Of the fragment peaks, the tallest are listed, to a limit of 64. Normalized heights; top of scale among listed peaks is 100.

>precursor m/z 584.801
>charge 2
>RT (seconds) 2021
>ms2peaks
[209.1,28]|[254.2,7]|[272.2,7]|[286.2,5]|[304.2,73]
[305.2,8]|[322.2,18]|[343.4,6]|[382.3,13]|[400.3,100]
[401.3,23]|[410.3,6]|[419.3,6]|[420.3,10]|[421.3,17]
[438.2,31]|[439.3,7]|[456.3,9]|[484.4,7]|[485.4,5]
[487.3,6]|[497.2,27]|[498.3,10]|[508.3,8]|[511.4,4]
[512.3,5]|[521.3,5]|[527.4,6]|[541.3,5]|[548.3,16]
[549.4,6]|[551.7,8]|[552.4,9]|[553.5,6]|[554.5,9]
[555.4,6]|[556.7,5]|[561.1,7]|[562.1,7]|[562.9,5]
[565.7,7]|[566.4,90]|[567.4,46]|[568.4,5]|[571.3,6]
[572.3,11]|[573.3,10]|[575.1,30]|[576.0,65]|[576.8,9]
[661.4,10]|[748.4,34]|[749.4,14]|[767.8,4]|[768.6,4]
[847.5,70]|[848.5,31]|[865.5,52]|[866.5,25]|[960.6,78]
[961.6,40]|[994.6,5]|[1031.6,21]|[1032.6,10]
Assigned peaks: b2 209.1 | y2-H2O 286.2 | y2 304.2 | b3 322.2 | y3 419.3 | b4 421.3 | b5 508.3 | y4 548.3 | y4 isotope 549.4 | parent-H2O^2 576.0 | y5 661.4 | y6 748.4 | y6 isotope 749.4 | y7 847.5 | y7 isotope 848.5 | b8 865.5 | b8 isotope 866.5 | y8 960.6 | y8 isotope 961.6 | b9 994.6 | y9 1031.6 | y9 isotope 1032.6
Potential peptides:
- HAIVSIEDER, secure
Formula: C49H81N15O18
Bond coverage: 9 of 9
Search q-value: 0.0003
Precursor neutral mass: 1167.587 Da

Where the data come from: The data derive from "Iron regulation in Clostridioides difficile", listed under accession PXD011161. The specimen is from Clostridioides difficile 050-P50-2011. Sample details: material: cells (cytoplasmic proteome); genotype: wild type; treatment: low iron; dose: 0.2 µM iron; time: exponential growth phase; medium: Clostridium difficile minimal medium (CDMM). The proteins were cleaved with trypsin. Precursors were fragmented using CID; instrument: LTQ Orbitrap Elite. Fragments were measured at unit resolution, so match them within 0.5 m/z.